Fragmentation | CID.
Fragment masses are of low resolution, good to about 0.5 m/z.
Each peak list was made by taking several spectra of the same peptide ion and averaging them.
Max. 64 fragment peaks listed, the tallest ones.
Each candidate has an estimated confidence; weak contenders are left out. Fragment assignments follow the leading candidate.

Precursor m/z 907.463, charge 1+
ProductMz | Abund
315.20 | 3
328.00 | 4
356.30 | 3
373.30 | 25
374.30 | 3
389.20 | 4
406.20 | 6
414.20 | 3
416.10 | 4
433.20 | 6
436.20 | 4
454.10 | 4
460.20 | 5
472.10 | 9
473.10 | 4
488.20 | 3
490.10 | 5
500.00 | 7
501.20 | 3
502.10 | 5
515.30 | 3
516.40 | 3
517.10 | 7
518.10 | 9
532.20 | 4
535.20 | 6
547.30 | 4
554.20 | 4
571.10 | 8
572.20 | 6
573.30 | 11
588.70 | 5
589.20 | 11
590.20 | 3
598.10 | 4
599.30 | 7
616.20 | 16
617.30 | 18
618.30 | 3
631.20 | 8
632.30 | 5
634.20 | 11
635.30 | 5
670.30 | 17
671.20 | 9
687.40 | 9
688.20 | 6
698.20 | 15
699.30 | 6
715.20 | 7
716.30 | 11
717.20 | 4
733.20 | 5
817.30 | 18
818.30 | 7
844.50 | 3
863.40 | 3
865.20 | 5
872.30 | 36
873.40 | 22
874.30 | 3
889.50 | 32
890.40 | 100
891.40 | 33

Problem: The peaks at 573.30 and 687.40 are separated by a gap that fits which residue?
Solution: The gap comes to 114.10. The residue that fits is asparagine (N), residue mass 114.04.

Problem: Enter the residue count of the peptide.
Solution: It has 8 residues.

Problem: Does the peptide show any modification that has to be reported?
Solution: No, none.

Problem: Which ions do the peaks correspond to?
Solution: {"373.30": "y3 +VVR", "573.30": "y5 +AE", "687.40": "y6 +N", "634.20": "b6", "670.30": "y6-17", "616.20": "b6-18", "889.50": "precursor-18", "890.40": "precursor-17", "374.30": "y3 iso1", "635.30": "b6 iso1", "671.20": "y6-17 iso1"}

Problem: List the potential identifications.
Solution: GYNAEVVR, probability 99%

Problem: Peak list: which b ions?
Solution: b6.